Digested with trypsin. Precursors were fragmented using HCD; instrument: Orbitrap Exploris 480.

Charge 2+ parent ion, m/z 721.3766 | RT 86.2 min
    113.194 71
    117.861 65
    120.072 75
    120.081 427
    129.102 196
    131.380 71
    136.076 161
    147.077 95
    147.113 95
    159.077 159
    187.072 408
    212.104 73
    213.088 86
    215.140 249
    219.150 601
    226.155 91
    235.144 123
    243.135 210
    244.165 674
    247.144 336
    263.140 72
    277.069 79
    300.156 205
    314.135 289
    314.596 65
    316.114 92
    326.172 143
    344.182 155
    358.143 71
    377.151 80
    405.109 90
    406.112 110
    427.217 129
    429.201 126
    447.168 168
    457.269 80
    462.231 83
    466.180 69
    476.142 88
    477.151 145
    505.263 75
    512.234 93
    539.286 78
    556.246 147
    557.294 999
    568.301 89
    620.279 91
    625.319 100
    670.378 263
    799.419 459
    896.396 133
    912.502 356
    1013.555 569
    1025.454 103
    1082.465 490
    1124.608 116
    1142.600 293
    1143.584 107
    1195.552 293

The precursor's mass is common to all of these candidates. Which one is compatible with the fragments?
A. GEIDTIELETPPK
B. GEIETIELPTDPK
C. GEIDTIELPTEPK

Answer: B

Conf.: secure, 99%
Ions assigned: 147.113 = y1 +K; 244.165 = y2 +P; 557.294 = y5 +PTD; 670.378 = y6 +L; 799.419 = y7 +E; 912.502 = y8 +I; 1013.555 = y9 +T; 1142.600 = y10 +E; 187.072 = b2 +GE; 300.156 = b3 +I; 429.201 = b4 +E; 129.102 = y1-H2O; 226.155 = y2-H2O; 539.286 = y5-H2O; 512.234 = b5-H2O; 625.319 = b6-H2O; 159.077 = a2; 213.088 = internal DP; 215.140 = internal TI; 243.135 = internal EI; 314.135 = internal PTD; 326.172 = internal IET-H2O; 344.182 = internal IET; 427.217 = internal LPTD; 457.269 = internal IETI